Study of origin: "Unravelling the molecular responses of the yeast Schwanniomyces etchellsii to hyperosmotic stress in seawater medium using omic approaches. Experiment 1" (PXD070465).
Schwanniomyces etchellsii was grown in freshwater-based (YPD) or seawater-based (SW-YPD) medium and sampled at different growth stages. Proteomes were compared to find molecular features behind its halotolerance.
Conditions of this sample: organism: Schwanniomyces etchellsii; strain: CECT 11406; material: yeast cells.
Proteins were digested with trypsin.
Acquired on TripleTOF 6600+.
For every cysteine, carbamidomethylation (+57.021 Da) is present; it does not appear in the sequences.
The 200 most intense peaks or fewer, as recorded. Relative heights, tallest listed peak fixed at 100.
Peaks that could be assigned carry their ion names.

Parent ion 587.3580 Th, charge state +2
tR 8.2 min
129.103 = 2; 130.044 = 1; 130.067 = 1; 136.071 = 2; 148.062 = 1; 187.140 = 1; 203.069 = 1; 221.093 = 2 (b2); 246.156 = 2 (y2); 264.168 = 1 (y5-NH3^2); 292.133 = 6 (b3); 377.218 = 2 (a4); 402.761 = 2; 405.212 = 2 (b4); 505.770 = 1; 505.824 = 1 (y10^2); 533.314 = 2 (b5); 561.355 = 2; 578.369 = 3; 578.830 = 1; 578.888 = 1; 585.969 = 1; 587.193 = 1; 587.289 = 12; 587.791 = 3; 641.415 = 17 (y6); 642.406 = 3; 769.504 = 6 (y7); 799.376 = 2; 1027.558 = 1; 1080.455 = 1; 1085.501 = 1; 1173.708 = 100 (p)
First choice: YGALKPLKGAR
Reliability: confident, 99%
Theoretical neutral mass: 1172.7030 Da | Error: -1.3 ppm | Cleavages seen: 6 of 10 | Measured neutral mass: 1172.701 Da